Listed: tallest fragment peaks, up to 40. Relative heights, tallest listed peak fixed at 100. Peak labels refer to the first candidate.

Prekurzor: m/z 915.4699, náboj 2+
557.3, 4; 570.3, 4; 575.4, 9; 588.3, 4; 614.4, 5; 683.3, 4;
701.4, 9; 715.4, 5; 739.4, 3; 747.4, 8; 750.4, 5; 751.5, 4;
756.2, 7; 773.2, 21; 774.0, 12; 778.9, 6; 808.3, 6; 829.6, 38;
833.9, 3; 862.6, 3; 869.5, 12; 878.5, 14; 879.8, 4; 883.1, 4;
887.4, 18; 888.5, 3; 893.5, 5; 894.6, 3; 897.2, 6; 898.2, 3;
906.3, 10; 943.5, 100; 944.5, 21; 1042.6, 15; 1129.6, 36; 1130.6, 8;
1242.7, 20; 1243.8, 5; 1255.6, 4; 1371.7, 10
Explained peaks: 575.4 y5, 747.4 y7, 943.5 y9, 1042.6 y10, 1129.6 y11, 1242.7 y12, 1371.7 y13, 750.4 y14^2, 778.9 y15^2, 829.6 y16^2, 588.3 b5, 701.4 b6, 887.4 b8, 1255.6 b12, 557.3 y5-18, 570.3 b5-18, 683.3 b6-18, 869.5 b8-18, 906.3 p-18^2, 888.5 b8 isotope, 944.5 y9 isotope, 1130.6 y11 isotope, 1243.8 y12 isotope
Candidate peptides:
  [Carbamidomethyl]-DTGKEISVPVGDETLGR, 0.70
  D[Carbamidomethyl]TGKEISVPVGDETLGR, 0.05
  something else, 0.25
These differ only in where the modification sits.
Neutral mass: 1828.925 Da

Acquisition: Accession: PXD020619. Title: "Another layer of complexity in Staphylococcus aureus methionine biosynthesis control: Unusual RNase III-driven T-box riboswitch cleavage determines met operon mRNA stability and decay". This one is from Staphylococcus aureus subsp. aureus str. Newman. Experimental condition: strain: Newman; material: cells; medium: chemically defined medium without methionine; treatment: methionine addition after methionine deprivation; dose: 10 mM methionine; time: 60 min after methionine addition; method: Orbitrap Elite, label-free. Enzymatic digestion was performed using trypsin. Fragmented by CID. Fragment masses are of low resolution, good to about 0.5 m/z.